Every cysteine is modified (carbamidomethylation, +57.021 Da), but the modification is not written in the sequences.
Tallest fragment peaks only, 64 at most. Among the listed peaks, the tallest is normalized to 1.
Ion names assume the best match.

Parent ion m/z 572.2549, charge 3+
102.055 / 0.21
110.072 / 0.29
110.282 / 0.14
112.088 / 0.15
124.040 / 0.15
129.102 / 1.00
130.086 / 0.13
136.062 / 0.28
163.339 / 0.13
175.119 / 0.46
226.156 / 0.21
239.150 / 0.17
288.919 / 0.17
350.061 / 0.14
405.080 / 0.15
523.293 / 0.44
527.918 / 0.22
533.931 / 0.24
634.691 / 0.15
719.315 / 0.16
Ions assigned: none made
Peptide matches: unassigned

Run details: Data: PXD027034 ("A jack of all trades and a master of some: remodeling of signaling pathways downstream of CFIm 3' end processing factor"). The sample originates from Homo sapiens. Acquisition was done on Q Exactive HF.